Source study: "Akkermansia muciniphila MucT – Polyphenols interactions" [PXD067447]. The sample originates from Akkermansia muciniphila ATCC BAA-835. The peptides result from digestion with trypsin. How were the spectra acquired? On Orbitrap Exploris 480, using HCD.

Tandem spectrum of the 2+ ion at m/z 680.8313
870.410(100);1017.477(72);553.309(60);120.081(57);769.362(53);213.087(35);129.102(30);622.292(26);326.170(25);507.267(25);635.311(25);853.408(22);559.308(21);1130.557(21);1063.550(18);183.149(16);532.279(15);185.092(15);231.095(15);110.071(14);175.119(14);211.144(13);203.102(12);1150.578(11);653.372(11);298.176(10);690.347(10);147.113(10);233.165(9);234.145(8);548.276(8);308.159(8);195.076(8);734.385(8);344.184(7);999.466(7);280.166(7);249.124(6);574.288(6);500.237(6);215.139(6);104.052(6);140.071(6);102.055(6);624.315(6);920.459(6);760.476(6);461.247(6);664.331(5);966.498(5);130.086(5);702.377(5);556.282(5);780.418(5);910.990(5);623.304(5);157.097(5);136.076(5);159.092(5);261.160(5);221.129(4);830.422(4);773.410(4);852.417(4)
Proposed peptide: ETLFTFDNAFR
Posterior probability: 99%
Calculated monoisotopic mass: 1359.6459 Da
Error: +1.6 ppm
Cleavages seen: 7 of 10
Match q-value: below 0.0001
Source protein: Alpha-2-macroglobulin domain protein (Amuc_1565, B2ULJ9)
Residues: 1900-1910
Protein's organism: Akkermansia muciniphila
Neutral mass: 1359.648 Da
Ion assignments: y1 +R 175.119, y4 +NAF 507.267, y5 +D 622.292, y6 +F 769.362, y7 +T 870.410, y8 +F 1017.477, y9 +L 1130.557, b2 +ET 231.095, b3 +L 344.184, y8-H2O 999.466, y8-H2O²⁺ 500.237, b2-H2O 213.087, b3-H2O 326.170, b5-H2O 574.288, a1 102.055, a2 203.102, internal TL 215.139, internal FT-CO 221.129, internal LF-CO 233.165, internal FT 249.124, internal LF 261.160, Imm-F 120.081